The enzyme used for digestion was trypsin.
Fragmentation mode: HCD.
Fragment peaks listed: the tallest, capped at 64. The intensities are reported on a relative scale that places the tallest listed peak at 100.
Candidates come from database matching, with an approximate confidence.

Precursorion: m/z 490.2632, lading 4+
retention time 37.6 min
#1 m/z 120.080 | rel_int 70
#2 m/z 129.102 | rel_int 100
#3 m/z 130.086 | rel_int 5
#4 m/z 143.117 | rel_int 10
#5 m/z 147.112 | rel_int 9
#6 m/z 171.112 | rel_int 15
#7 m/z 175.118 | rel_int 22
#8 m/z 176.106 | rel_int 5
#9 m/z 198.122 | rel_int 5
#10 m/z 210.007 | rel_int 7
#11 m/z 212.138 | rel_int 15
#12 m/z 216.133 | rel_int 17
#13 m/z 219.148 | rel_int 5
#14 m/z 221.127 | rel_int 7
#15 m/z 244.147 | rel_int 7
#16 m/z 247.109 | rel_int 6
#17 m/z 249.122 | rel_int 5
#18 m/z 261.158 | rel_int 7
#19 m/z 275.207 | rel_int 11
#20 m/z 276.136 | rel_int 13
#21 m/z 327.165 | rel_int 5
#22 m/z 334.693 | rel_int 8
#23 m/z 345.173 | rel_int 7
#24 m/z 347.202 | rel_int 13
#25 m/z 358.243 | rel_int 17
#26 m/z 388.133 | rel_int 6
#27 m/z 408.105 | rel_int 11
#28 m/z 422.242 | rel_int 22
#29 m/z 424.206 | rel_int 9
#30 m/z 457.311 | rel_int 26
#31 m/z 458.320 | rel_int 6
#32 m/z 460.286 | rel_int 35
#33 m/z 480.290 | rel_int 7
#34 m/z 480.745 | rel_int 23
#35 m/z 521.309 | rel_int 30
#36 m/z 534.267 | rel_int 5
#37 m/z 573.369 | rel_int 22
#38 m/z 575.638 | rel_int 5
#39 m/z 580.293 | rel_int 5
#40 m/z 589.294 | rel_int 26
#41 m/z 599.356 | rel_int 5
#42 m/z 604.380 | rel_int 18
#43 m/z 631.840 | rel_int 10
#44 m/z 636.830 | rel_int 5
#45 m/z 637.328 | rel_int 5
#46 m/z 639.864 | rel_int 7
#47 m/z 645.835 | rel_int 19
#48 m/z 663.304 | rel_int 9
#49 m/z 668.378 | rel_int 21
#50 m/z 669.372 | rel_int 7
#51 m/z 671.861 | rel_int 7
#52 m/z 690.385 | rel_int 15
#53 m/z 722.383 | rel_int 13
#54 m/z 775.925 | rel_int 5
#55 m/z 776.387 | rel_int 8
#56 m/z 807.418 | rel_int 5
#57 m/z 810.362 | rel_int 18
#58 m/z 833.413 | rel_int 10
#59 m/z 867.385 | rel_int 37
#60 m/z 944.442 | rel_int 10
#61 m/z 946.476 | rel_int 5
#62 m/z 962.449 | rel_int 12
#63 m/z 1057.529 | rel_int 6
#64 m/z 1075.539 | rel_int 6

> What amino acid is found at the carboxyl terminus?
Lysine, K.

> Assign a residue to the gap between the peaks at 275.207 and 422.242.
Observed 147.035, residue mass 147.035, matched to methionine (M) with oxidation.

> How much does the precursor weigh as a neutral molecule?
In daltons, 1957.024, from (m/z − 1.00728) × 4.

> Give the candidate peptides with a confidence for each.
SKEGLTERFELFVM(ox)KK (99%)

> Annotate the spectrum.
120.08 (immonium F), 129.10 (y1-H2O), 130.09 (y1-NH3), 147.11 (y1), 198.12 (b2-H2O), 216.13 (b2), 261.16 (y4(2+)), 275.21 (y2), 327.17 (b3-H2O), 334.69 (y5(2+)), 345.17 (b3), 358.24 (y3-CH4SO), 422.24 (y3), 457.31 (y4-CH4SO), 521.31 (y4), 534.27 (internal-TERF), 580.29 (b10-H2O(2+)), 589.29 (b10(2+)), 604.38 (y5-CH4SO), 636.83 (b11-H2O(2+)), 637.33 (b11-NH3(2+)), 639.86 (y10-CH4SO(2+)), 645.84 (b11(2+)), 668.38 (y5), 671.86 (y10(2+)), 690.39 (y11-CH4SO(2+)), 722.38 (y11(2+)), 833.41 (b14-H2O(2+))

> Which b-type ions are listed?
b2, b3, b10 and b11.

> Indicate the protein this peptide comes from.
Lysine--tRNA ligase (KARS1, Q15046), residues 478 to 493.